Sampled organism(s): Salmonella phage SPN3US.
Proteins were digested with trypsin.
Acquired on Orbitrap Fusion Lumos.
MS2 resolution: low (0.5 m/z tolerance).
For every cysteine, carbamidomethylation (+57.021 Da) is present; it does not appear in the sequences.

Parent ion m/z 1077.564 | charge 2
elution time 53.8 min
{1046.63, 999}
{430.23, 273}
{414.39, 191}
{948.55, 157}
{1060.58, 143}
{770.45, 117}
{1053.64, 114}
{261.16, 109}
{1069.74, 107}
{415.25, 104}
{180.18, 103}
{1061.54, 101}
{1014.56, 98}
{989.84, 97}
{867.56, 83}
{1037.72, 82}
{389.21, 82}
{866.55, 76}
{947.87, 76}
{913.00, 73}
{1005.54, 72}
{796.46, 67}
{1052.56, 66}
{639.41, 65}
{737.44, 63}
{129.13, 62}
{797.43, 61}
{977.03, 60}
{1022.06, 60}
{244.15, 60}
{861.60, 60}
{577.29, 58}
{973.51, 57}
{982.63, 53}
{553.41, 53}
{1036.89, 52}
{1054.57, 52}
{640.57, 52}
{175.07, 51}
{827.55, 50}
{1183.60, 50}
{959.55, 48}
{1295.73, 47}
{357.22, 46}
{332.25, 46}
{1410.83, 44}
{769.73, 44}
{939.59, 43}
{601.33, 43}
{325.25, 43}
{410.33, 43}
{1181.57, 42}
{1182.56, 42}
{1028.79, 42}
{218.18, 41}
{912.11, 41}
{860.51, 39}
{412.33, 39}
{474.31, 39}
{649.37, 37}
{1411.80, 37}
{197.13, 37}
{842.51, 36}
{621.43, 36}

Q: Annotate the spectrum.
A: 414.39 -> y4, 639.41 -> y6, 866.55 -> y8, 1052.56 -> y10, 1181.57 -> y11, 912.11 -> y17^2+, 261.16 -> b2, 332.25 -> b3, 389.21 -> b4, 860.51 -> b8, 973.51 -> b9, 129.13 -> y1-H2O, 621.43 -> y6-H2O, 244.15 -> b2-NH3, 842.51 -> b8-H2O, 474.31 -> a5

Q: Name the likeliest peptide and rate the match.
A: IM[Oxidation]AGLDKDIEGEARPQPGIK
Est. probability: 99%
Competing matches: none found